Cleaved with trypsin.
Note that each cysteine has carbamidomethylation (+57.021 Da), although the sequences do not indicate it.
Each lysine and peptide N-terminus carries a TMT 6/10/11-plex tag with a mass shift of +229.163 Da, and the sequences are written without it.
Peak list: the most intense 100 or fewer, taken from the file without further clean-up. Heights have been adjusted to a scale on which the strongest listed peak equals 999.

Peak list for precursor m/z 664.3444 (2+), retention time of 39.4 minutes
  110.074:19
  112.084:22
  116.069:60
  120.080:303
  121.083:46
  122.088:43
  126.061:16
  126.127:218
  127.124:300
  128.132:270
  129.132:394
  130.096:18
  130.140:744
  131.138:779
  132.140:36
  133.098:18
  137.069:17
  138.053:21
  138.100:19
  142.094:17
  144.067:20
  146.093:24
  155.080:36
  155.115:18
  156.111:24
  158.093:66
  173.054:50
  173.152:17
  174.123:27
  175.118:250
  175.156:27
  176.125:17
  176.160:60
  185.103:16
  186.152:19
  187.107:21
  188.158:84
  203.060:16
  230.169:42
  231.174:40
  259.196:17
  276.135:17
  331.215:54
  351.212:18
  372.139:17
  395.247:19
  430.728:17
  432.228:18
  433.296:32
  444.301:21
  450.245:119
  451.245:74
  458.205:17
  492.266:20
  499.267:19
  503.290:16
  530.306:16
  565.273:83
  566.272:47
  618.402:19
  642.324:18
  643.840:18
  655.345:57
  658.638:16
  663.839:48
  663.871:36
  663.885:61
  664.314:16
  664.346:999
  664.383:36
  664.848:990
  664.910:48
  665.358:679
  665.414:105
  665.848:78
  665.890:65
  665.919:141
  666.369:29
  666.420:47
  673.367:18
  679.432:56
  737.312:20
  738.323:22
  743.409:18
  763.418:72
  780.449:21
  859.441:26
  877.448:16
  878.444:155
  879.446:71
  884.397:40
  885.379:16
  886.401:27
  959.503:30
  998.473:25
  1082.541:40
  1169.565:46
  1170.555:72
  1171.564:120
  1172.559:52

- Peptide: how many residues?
  The peptide is 10 residues long.

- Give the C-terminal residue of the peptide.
  Arginine, written R.

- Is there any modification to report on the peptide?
  No modification to report.

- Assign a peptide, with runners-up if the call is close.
  TLFGDDFGAR
Assignment confidence: 99%

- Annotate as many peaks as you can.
  * 175.12 = y1
* 450.25 = y4
* 565.27 = y5
* 737.31 = y7
* 884.40 = y8
* 331.22 = b1
* 444.30 = b2
* 763.42 = b5
* 878.44 = b6
* 1082.54 = b8
* 158.09 = y1-17
* 655.35 = prec-18^2+
* 664.35 = prec^2+
* 276.14 = internal-FGA
* 120.08 = imm(F)
* 230.17 = whole tag
* 126.13 = reporter
* 127.12 = reporter
* 128.13 = reporter
* 129.13 = reporter
* 130.14 = reporter
* 131.14 = reporter
* 121.08 = imm(F) M+1
* 132.14 = reporter M+1
* 451.25 = y4 M+1
* 566.27 = y5 M+1
* 664.85 = prec^2+ M+1
* 879.45 = b6 M+1

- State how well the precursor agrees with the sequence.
  A theoretical m/z of 664.3458 puts the error at -2.2 ppm.